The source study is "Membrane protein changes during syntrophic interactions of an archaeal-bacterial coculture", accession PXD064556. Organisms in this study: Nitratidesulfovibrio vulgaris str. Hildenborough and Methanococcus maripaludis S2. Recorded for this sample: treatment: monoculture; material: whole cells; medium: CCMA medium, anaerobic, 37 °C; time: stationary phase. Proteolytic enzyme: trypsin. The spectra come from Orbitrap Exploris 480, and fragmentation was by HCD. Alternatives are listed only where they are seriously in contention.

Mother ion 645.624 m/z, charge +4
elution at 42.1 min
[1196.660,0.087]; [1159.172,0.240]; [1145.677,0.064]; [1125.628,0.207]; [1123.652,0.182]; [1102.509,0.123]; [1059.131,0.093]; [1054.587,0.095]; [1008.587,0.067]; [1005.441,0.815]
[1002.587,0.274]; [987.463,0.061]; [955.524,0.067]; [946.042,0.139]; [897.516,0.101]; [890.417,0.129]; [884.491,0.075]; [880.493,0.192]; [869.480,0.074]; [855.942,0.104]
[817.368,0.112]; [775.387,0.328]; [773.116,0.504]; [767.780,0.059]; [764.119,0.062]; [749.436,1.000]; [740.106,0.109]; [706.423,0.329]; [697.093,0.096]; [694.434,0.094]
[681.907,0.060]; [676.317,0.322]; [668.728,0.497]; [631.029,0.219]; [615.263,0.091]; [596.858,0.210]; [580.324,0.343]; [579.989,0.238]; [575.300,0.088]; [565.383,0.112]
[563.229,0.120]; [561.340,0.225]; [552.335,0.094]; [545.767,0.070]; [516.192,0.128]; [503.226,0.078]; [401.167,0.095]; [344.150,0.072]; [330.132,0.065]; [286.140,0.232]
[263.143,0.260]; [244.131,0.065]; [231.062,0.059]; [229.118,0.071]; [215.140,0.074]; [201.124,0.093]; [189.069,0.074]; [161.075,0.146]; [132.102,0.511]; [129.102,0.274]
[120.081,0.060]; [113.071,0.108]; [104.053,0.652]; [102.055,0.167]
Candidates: {"RLPVVEGEKLAGIVTRGDLIEAMI": "99%"}
PTMs: none | Formula: C114H199N31O34S | Matched intensity: 55% | Species: Methanococcus maripaludis | Observed mass: 2578.467 Da | Residues whose order the peaks leave open: R1-V5, G7-E8, G12-I13, V14-D18
Identified fragments: 102.055: E immonium, 104.053: M immonium, 132.102: y1, 201.124: VT internal, 229.118: VE internal, 263.143: y2, 286.140: VEG internal, 552.335: b10-H2O(2+), 561.340: b10(2+), 565.383: b5, 596.858: b11(2+), 631.029: b18(3+), 668.728: b19(3+), 681.907: b13(2+), 694.434: b6, 706.423: b20(3+), 749.436: b21(3+), 773.116: b22(3+), 880.493: b8, 946.042: b18(2+), 1002.587: b19(2+), 1008.587: b9, 1059.131: b20(2+), 1123.652: b21(2+), 1159.172: b22(2+)